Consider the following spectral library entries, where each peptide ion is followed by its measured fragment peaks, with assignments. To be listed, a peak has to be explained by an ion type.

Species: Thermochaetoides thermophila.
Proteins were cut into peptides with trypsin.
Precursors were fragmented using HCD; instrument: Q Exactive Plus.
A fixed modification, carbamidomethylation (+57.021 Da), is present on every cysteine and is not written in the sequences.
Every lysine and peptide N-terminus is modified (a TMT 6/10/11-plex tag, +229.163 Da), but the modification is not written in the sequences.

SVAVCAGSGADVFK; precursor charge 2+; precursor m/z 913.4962
230.169 ... 73 tag ion
289.207 ... 10 a1
317.201 ... 38 b1
376.274 ... 56 y1
388.274 ... 21 a2
398.259 ... 5 b2-H2O
416.269 ... 53 b2
459.312 ... 10 a3
487.306 ... 100 b3
523.342 ... 51 y2
558.379 ... 12 a4
586.375 ... 72 b4
622.411 ... 63 y3
718.410 ... 14 a5
737.442 ... 15 y4
746.406 ... 44 b5
789.446 ... 7 a6
808.477 ... 10 y5
817.441 ... 27 b6
865.498 ... 24 y6
874.462 ... 19 b7
904.495 ... 28 prec-H2O++
952.528 ... 24 y7
961.501 ... 15 b8
1009.549 ... 56 y8
1018.514 ... 9 b9
1080.587 ... 40 y9
1089.554 ... 11 b10
1204.581 ... 62 b11
1223.596 ... 5 y10-NH3
1240.616 ... 66 y10
1303.650 ... 20 b12
1339.683 ... 34 y11
1410.723 ... 32 y12
1450.716 ... 11 b13
1509.795 ... 14 y13
Certainty: confident